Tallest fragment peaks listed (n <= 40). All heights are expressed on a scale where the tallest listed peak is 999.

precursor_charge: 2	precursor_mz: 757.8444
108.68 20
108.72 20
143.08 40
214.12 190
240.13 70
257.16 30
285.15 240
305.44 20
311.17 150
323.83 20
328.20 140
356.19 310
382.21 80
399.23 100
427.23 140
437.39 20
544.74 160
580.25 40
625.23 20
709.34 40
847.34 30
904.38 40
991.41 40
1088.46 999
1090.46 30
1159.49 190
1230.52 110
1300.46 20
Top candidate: AAAAAAPSGGGGGGEEER - high
Elemental formula: C59H95N21O26; Theoretical neutral mass: 1513.6757 Da; Bonds covered: 8 of 17
Assignments: y9+ 847.34, y10+ +G 904.38, y11+ +S 991.41, y12+ +P 1088.46, y12++ 544.74, y13+ +A 1159.49, y13++ 580.25, y14+ +A 1230.52, b2+ +AA 143.08, b3+ +A 214.12, b4+ +A 285.15, b5+ +A 356.19, b6+ +A 427.23, a4+ 257.16, a5+ 328.20, a6+ 399.23, int(AAP) 240.13, int(AAAP) 311.17

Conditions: The specimen is from Mus musculus. Experimental condition: material: brain. Enzymatic digestion was performed using trypsin. MS/MS acquired on Q Exactive.